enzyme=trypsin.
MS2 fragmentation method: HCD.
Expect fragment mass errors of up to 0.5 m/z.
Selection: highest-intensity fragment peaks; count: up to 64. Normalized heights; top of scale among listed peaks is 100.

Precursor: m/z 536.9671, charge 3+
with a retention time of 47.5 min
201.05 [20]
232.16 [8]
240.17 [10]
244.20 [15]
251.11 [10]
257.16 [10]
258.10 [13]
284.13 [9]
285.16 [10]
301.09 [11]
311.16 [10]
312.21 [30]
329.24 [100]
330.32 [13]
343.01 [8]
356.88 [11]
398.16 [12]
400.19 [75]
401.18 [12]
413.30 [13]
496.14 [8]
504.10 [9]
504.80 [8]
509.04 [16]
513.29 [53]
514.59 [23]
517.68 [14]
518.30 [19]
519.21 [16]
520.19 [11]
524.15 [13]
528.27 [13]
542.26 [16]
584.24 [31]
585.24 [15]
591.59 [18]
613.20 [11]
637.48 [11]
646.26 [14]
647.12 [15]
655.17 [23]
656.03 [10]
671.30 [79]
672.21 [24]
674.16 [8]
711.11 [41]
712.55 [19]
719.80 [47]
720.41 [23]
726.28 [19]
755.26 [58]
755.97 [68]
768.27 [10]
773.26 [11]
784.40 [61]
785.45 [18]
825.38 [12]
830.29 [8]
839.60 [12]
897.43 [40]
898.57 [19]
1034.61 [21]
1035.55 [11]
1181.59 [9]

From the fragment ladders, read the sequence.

Neutral precursor mass: 1607.879 Da, from m/z 536.9671 at charge 3+.

Reading from the C-terminal end, the y series starts at water plus a proton (19.018):
y2 232.16: +213.14 = a gap that may be G + R, or N + V (this step gives no order)
y3 329.24: +97.08 = P
y4 400.19: +70.95 = A
y5 513.29: +113.10 = L/I
y6 584.24: +70.95 = A
y7 671.30: +87.06 = S
y8 784.40: +113.10 = L/I
y9 897.43: +113.03 = L/I
y10 1034.61: +137.18 = H
y11 1181.59: +146.98 = F
What is left from the last y ion to MH+: 427.30 = a gap, not read here

Partial sequence: [gap 427.30]FHLLSALAP[gap 213.14]. I and L are not distinguished.

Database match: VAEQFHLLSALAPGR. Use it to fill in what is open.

- VAEQ: calculated 427.207, observed 427.30
- GR: calculated 213.123, observed 213.14
The peptide's calculated mass is 1607.878 Da.

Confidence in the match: almost certain, 99%
Annotation: 232.16 y2, 329.24 y3, 400.19 y4, 513.29 y5, 257.16 y5++, 584.24 y6, 671.30 y7, 784.40 y8, 897.43 y9, 1034.61 y10, 518.30 y10++, 1181.59 y11, 591.59 y11++, 719.80 y13++, 755.26 y14++, 356.88 b6++, 825.38 b7, 413.30 b7++, 311.16 y3-H2O, 401.18 y4 iso1, 585.24 y6 iso1, 672.21 y7 iso1, 785.45 y8 iso1, 898.57 y9 iso1, 1035.55 y10 iso1